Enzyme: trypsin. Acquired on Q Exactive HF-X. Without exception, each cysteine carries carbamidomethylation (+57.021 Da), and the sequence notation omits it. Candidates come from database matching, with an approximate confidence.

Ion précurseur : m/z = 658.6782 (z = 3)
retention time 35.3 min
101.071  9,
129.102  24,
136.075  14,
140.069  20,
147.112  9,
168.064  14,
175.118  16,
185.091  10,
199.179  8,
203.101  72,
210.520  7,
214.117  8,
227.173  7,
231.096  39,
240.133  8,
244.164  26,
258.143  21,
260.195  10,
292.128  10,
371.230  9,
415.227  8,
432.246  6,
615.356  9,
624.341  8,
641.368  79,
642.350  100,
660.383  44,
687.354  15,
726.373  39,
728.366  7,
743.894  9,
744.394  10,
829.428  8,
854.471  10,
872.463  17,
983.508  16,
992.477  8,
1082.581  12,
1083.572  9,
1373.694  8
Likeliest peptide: TESGLLYQVEKPGAGEAPK
Probability correct: 99%
Mods: none | Error: +1.1 ppm | Matched intensity: 49% | Backbone bonds with an ion: 9 of 18 | Residues whose order the peaks leave open: T1-E2, S3-L5, Y7-Q8, P12-A17
Fragment matches:
101.071 immonium Q
129.102 y1-H2O
136.075 immonium Y
147.112 y1
203.101 a2
231.096 b2
240.133 internal-SGL-H2O
244.164 y2
258.143 internal-SGL
371.230 internal-SGLL
687.354 y13^2+
726.373 y8
728.366 b14-H2O^2+
743.894 y14^2+
744.394 y14^2+ isotope
854.471 y9
872.463 y17^2+
983.508 y10
1082.581 y11
1373.694 y13